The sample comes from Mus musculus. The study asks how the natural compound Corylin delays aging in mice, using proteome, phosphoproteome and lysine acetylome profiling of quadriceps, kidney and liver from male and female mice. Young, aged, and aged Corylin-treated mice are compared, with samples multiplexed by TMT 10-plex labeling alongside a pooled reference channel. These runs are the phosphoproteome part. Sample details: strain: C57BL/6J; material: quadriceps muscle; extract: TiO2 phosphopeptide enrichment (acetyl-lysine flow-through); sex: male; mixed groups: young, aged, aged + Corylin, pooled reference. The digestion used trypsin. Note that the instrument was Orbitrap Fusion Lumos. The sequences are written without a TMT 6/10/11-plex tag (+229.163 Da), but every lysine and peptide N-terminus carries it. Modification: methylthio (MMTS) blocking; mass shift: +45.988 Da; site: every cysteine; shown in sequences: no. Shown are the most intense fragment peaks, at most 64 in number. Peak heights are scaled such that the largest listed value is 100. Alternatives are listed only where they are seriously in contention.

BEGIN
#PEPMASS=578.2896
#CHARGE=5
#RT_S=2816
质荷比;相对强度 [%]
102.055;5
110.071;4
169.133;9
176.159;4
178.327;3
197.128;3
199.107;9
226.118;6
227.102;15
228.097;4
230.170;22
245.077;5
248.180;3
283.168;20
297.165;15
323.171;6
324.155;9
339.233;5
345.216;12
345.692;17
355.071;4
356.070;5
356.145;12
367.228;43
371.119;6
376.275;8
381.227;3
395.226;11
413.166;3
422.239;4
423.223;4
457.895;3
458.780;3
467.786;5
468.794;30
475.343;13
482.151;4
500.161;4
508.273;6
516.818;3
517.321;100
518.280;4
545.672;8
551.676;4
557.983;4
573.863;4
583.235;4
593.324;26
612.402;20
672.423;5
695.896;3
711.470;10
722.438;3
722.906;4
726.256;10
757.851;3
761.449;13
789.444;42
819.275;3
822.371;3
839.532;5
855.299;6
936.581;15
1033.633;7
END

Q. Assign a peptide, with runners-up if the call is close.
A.
- HPEPVPEEGS(ph)EDELPPQVHKV (0.99)

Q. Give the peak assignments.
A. 102.06: imm E, 110.07: imm H, 169.13: int. PV-CO, 197.13: int. PV, 199.11: int. PE-CO, 226.12: int. PQ, 227.10: int. PE, 230.17: cleaved tag, 245.08: int. ED, 297.17: b3^2, 323.17: int. PPQ, 324.16: int. PEP, 339.23: a1, 345.22: y7^3, 345.69: b4^2, 356.15: int. PEE, 367.23: b1, 395.23: b5^2, 413.17: int. PEEG, 422.24: int. PPQV, 423.22: int. PEPV, 468.79: y6^2, 475.34: y2, 508.27: b7^2, 517.32: y7^2, 573.86: y8^2, 593.32: b3, 612.40: y3, 695.90: y10^2, 711.47: y4, 757.85: b12-H3PO4^2, 761.45: a5, 789.44: b5, 822.37: b13-H3PO4^2, 839.53: y5, 936.58: y6, 1033.63: y7

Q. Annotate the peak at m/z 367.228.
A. The peak at m/z 367.228 is b1: the first residue (H), charge 1+.

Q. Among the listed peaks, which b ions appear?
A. b1, b3, b4, b5 and b7.

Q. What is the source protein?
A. Autophagy-related protein 9A (Atg9a, Q68FE2), residues 819 to 839.

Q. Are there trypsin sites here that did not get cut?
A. Number missed: 1, directly after K20.